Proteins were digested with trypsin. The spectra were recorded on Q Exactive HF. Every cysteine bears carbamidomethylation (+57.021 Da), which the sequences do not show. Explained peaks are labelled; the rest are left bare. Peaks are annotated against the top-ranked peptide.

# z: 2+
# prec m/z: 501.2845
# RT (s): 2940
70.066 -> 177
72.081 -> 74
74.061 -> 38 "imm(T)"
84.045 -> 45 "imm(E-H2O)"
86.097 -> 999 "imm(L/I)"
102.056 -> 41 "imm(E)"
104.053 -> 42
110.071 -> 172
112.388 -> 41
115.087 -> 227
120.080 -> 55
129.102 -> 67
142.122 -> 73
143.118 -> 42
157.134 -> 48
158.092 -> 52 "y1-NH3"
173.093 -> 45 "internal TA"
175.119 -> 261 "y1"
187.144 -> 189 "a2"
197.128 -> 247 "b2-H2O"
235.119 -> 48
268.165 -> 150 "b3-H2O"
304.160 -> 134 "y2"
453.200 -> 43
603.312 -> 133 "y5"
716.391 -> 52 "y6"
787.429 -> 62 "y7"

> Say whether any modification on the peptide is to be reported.
The answer is no.

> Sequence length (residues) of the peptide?
Residues: 9.

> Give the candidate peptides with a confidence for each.
ITALGLEER, 99%

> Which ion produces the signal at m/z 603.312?
Assignment for m/z 603.312: y5, i.e. the last 5 residues (GLEER), charge 1+.

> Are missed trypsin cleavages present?
No missed sites.

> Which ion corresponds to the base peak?
At m/z 86.097 the ion is imm(L/I), which denotes the immonium ion of leucine or isoleucine.

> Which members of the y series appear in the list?
y1, y2, y5, y6 and y7.